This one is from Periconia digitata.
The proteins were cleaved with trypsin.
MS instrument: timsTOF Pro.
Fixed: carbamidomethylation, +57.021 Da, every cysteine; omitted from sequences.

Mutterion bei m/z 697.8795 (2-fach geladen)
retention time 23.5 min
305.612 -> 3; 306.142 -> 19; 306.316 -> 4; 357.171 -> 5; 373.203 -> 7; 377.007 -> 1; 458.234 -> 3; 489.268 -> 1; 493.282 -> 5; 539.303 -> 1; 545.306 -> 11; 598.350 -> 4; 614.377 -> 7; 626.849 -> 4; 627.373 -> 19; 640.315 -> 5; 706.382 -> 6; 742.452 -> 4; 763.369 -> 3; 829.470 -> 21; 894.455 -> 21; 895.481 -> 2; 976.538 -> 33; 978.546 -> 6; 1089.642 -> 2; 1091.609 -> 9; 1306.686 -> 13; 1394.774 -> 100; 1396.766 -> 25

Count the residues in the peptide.
A total of 12 residues.

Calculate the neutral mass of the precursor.
The value is 1393.744 Da, the product of (m/z − 1.00728) and 2.

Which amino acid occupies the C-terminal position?
Lysine, i.e. K.

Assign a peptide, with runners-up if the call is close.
{"AAYLFSQIKPEK": 0.99}

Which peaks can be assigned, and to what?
{"y(8)": 976.538, "y(7)": 829.470, "b(8)": 894.455, "b(3)": 306.142, "y(11)-NH3": 1306.686, "y(9)++": 545.306, "y(5)": 614.377, "y(3)": 373.203, "y(6)": 742.452, "y(10)++": 626.849, "b(7)-H2O": 763.369, "y(9)": 1089.642}

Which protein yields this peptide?
methionine--tRNA ligase (PDIGIT_LOCUS11859, A0A9W4UMK2), residues 548 to 559.

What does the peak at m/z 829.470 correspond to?
It is y(7) at m/z 829.470: the last 7 residues (SQIKPEK), charge 1+.

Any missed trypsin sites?
No missed sites.

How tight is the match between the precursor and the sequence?
The deviation from the calculated m/z of 697.8876 is -11.5 ppm.